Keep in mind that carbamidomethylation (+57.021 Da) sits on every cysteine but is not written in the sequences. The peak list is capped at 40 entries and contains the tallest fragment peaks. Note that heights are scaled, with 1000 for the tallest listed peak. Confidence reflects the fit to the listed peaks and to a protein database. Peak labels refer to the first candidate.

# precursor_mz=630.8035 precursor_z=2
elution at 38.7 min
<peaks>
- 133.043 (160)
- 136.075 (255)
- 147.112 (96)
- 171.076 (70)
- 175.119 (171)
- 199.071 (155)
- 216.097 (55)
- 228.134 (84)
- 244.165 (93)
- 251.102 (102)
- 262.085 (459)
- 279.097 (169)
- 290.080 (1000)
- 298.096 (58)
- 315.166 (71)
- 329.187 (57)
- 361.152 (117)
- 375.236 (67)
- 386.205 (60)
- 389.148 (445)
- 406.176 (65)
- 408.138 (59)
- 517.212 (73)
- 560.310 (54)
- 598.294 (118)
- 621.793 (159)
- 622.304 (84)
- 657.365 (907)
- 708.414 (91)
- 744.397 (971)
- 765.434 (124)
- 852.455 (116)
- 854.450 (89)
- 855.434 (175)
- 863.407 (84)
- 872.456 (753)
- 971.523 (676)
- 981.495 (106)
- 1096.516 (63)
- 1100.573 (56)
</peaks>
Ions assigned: y1+ 175.119, y3+ 375.236, y5+ 560.310, y6+ 657.365, y6++ 329.187, y7+ 744.397, y8+ 872.456, y9+ 971.523, y10+ 1100.573, b2+ 290.080, b3+ 389.148, b4+ 517.212, y8-H2O+ 854.450, y8-NH3+ 855.434, a1+ 133.043, a2+ 262.085, a3+ 361.152, precursor-H2O++ 621.793, internal QS 216.097, internal VQ 228.134, internal VQS 315.166, internal GQSL 386.205
Peptide call: CEVQSPGQSLR
Confidence: 0.99
Also possible: n/a
Mods: only the fixed ones
Molecular formula: C50H85N17O19S
Precursor mass error: -0.3 ppm
Cleavages seen: 8 of 10
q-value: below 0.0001
Measured neutral mass: 1259.592 Da
Order not shown by the fragments: G7-Q8, S9-L10

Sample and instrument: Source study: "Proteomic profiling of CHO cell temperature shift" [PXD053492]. Sample organism: Cricetulus griseus. For digestion, trypsin was used. Acquisition: HCD on Orbitrap Eclipse.